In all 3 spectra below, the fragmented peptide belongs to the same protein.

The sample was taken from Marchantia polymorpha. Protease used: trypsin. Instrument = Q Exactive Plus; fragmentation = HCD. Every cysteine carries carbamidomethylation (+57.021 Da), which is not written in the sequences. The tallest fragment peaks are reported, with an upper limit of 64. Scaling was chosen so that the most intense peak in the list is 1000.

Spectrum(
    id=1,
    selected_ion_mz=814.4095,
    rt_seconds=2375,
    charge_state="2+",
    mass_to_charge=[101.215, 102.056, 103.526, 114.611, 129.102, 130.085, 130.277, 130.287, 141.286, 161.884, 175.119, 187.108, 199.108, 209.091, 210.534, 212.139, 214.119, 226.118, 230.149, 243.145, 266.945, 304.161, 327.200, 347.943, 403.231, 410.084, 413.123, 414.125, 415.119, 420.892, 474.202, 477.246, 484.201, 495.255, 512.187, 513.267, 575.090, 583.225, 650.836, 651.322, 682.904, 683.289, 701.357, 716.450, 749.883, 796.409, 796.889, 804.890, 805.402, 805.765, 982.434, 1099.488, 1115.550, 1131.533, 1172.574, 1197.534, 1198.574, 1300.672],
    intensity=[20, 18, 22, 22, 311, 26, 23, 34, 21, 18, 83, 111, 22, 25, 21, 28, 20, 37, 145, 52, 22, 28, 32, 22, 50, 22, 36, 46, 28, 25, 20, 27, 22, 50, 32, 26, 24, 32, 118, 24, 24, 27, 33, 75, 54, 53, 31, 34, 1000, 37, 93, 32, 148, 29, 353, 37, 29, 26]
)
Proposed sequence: EPTKGPECNVIVER
ID confidence: 0.99
Close rivals: none in contention
Annotation: 102.056 a1, 175.119 y1, 199.108 a2, 209.091 b2-H2O, 212.139 TK-H2O internal, 214.119 NV internal, 230.149 TK internal, 304.161 y2, 327.200 PTK internal, 403.231 y3, 495.255 b5-H2O, 513.267 b5, 650.836 y11²⁺, 701.357 y12²⁺, 749.883 y13²⁺, 805.402 precursor-H2O²⁺, 1115.550 y9, 1172.574 y10, 1300.672 y11

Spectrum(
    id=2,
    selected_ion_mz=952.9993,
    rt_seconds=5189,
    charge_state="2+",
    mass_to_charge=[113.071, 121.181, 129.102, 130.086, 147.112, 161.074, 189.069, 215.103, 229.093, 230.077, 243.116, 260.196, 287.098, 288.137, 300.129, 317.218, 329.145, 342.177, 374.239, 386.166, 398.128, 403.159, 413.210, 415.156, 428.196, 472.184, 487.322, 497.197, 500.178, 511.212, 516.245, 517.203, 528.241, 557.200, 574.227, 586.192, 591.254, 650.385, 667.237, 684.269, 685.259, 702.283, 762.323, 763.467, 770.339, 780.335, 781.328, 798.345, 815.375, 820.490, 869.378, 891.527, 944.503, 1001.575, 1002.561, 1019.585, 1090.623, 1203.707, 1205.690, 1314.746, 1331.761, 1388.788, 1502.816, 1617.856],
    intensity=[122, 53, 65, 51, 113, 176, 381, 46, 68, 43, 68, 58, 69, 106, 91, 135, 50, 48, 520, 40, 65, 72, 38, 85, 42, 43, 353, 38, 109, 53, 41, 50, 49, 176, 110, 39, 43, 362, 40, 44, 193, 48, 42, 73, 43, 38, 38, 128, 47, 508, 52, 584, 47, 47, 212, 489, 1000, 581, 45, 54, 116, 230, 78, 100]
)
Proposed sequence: GMVDNGQLAQAGLYLGGLK
ID confidence: 0.99
Close rivals: none in contention
Annotation: 129.102 y1-H2O, 130.086 y1-NH3, 147.112 y1, 161.074 a2, 189.069 b2, 215.103 VD internal, 230.077 DN internal, 260.196 y2, 287.098 DNG internal, 288.137 b3, 300.129 NGQ internal, 317.218 y3, 329.145 VDN internal, 374.239 y4, 386.166 VDNG internal, 403.159 b4, 413.210 NGQL internal, 415.156 DNGQ internal, 487.322 y5, 500.178 b5-NH3, 517.203 b5, 557.200 b6-NH3, 574.227 b6, 650.385 y6, 684.269 b7-H2O, 685.259 b7-NH3, 702.283 b7, 763.467 y7, 798.345 b8-NH3, 815.375 b8, 820.490 y8, 869.378 b9-NH3, 891.527 y9, 1002.561 y10-NH3, 1019.585 y10, 1090.623 y11, 1203.707 y12, 1314.746 y13-NH3, 1331.761 y13, 1388.788 y14, 1502.816 y15, 1617.856 y16

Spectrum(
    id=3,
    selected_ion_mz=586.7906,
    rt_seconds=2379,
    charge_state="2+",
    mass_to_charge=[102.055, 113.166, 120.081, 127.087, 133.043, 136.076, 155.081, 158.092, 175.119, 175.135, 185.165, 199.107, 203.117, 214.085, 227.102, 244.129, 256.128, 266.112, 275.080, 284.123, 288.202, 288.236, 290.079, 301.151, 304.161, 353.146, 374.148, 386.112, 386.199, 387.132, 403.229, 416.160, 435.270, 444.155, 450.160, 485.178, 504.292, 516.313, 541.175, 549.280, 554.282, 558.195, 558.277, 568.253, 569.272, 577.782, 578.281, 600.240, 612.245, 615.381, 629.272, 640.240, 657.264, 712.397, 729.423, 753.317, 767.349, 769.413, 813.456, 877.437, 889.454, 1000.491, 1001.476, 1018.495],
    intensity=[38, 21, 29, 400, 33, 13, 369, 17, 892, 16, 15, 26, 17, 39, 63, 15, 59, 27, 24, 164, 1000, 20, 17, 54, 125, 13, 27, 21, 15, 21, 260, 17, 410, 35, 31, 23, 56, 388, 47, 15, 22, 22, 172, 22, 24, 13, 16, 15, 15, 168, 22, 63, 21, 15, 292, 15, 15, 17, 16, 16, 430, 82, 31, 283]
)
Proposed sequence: GPECNVIVER
ID confidence: 0.99
Close rivals: none in contention
Annotation: 102.055 Imm-E, 127.087 a2, 133.043 Imm-C(cam), 155.081 b2, 158.092 y1-NH3, 175.119 y1, 199.107 PE-CO internal, 227.102 PE internal, 256.128 a3, 266.112 b3-H2O, 275.080 CN internal, 284.123 b3, 290.079 EC internal, 304.161 y2, 374.148 CNV internal, 386.199 y3-NH3, 387.132 PEC internal, 403.229 y3, 416.160 a4, 444.155 b4, 516.313 y4, 541.175 b5-NH3, 558.195 b5, 558.277 y9²⁺, 577.782 precursor-H2O²⁺, 578.281 precursor-NH3²⁺, 600.240 PECNV internal, 615.381 y5, 629.272 a6, 640.240 b6-NH3, 657.264 b6, 712.397 y6-NH3, 729.423 y6, 753.317 b7-NH3, 889.454 y7, 1000.491 y8-H2O, 1001.476 y8-NH3, 1018.495 y8

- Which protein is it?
  Profilin (AXG93_2139s1040, A0A176WLP3).

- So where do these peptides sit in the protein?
  GMVDNGQLAQAGLYLGGLK (54-72), EPTKGPECNVIVER (103-116), GPECNVIVER (107-116).

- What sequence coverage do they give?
  26%, that is 33 of 126 residues.